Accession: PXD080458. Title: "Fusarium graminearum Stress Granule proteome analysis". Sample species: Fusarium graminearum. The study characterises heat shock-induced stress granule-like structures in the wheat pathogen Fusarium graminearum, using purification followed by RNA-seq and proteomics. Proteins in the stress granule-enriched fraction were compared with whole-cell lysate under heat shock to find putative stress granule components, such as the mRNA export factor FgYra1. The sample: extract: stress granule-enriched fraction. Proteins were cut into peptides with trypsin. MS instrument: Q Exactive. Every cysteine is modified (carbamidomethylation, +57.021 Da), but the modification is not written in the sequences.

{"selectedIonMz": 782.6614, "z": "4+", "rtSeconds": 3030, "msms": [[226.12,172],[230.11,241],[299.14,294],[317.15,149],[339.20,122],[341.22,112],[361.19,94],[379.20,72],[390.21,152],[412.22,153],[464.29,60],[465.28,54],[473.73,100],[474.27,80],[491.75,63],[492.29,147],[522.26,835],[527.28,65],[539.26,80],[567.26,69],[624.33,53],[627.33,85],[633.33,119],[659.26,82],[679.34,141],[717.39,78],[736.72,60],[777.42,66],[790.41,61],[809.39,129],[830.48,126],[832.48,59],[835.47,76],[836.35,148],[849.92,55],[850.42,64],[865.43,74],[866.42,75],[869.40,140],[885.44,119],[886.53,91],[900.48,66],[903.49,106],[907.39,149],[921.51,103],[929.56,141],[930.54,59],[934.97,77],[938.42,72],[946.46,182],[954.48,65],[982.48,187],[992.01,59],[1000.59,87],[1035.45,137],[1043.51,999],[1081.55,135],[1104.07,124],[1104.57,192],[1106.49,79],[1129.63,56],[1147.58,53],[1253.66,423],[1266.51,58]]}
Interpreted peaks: 226.12 (internal PQ) | 230.11 (b2) | 299.14 (b3-H2O) | 317.15 (b3) | 339.20 (internal LPQ) | 341.22 (internal QLV) | 379.20 (internal PPPS) | 390.21 (y3) | 412.22 (b4-H2O) | 473.73 (y8(2+)) | 522.26 (y9(2+)) | 527.28 (b5) | 627.33 (y11(2+)) | 633.33 (y5) | 790.41 (b8-H2O) | 849.92 (y15(2+)) | 850.42 (y15(2+)+i) | 885.44 (y16(2+)) | 903.49 (b9-H2O) | 921.51 (b9) | 934.97 (y17(2+)) | 946.46 (y8) | 1043.51 (y9) | 1104.07 (y20(2+)) | 1104.57 (y20(2+)+i) | 1253.66 (y11)
Best hit: TQSLPPPSLPQLVAEQSTPIPPTDKDSQR, highly likely
Molecular formula: C136H223N37O47; Calculated monoisotopic mass: 3126.6197 Da; Mass error: -1.0 ppm; Matched intensity: 60%; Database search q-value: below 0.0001; Neutral mass: 3126.616 Da; Residues whose order the peaks leave open: T1-Q2, L4-P5, P6-L9, P10-L12, E15-T18, P19-I20, P22-D24, K25-D26, S27-R29